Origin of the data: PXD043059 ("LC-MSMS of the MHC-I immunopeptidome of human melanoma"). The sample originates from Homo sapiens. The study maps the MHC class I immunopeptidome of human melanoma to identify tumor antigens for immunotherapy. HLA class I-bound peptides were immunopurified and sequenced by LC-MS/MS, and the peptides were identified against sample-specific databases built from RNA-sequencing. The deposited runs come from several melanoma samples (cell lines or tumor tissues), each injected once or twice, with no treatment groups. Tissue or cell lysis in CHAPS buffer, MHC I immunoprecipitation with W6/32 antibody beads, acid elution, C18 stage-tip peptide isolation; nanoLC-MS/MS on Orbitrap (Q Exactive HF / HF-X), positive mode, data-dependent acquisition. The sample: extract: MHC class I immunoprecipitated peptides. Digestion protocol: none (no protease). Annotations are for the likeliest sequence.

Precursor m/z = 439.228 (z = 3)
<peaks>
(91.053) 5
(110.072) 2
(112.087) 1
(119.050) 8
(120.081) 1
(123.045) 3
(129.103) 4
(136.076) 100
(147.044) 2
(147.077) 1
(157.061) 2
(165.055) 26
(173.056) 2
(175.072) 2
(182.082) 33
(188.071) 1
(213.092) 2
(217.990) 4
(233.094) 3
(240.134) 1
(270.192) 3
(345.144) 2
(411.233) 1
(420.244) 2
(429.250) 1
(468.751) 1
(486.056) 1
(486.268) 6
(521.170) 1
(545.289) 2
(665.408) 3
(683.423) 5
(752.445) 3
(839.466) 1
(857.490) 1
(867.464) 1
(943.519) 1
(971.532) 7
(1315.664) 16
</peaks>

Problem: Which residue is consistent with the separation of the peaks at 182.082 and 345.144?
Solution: A gap of 163.062 fits tyrosine (Y), residue mass 163.063.

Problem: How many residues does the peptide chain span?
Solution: Peptide length = 11 residues.

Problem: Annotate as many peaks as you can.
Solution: 182.082 = y1+ +Y, 345.144 = y2+ +Y, 270.192 = b2+ +RI, 683.423 = b6+, 857.490 = b8+ +SS, 429.250 = b8++, 971.532 = b9+ +N, 486.268 = b9++, 665.408 = b6-H2O+, 752.445 = b7-H2O+, 839.466 = b8-H2O+, 420.244 = b8-H2O++, 1315.664 = parent+, 147.077 = internal SS-CO, 157.061 = internal SS-H2O, 173.056 = internal GD, 175.072 = internal SS, 112.087 = Imm-R-NH3, 136.076 = Imm-Y

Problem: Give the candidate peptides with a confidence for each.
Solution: RIKLGDSSNYY
Estimated confidence: 0.99
Other possibilities: -

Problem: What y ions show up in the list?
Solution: y1 and y2.